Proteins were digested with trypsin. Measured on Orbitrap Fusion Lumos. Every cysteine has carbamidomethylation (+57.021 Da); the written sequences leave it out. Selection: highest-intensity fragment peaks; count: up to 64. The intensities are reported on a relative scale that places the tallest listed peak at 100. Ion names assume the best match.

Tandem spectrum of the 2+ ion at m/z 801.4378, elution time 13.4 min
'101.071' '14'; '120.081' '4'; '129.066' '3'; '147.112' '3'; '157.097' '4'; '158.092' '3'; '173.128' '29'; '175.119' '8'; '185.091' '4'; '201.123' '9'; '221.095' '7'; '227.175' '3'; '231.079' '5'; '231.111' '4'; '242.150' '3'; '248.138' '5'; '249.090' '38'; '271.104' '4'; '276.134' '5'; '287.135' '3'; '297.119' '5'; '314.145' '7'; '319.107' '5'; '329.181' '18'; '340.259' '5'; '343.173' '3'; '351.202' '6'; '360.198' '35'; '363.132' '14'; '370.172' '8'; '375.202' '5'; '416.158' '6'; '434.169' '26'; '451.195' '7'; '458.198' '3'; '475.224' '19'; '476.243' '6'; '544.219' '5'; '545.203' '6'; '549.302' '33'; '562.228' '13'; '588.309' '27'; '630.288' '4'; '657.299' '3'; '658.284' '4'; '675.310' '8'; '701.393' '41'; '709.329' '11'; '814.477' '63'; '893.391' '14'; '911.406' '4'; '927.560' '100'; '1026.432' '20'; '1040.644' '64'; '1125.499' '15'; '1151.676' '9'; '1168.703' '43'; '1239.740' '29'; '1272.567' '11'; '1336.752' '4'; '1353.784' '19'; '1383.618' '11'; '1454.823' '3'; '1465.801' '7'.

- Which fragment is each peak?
  175.119 y1 +R, 360.198 y3 +NA, 475.224 y4 +D, 588.309 y5 +I, 701.393 y6 +L, 814.477 y7 +L, 927.560 y8 +I, 1040.644 y9 +I, 1168.703 y10 +Q, 1239.740 y11 +A, 1353.784 y12 +N, 1454.823 y13 +T, 249.090 b2 +M(ox)T, 363.132 b3 +N, 434.169 b4 +A, 562.228 b5 +Q, 675.310 b6 +I, 158.092 y1-NH3, 343.173 y3-NH3, 458.198 y4-NH3, 1151.676 y10-NH3, 1336.752 y12-NH3, 185.091 b2-CH4SO, 231.079 b2-H2O, 370.172 b4-CH4SO, 416.158 b4-H2O, 544.219 b5-H2O, 545.203 b5-NH3, 657.299 b6-H2O, 658.284 b6-NH3, 221.095 a2, 227.175 int(II), 242.150 int(QI), 287.135 int(TNA), 314.145 int(NAQ), 340.259 int(IIL), 101.071 imm Q

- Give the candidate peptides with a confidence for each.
    M(ox)TNAQIILLIDNAR 99%

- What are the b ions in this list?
  b2, b3, b4, b5 and b6.

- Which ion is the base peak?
  The peak at m/z 927.560 belongs to y8, i.e. the last 8 residues (ILLIDNAR), charge 1+.

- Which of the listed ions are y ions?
  y1, y3, y4, y5, y6, y7, y8, y9, y10, y11, y12 and y13.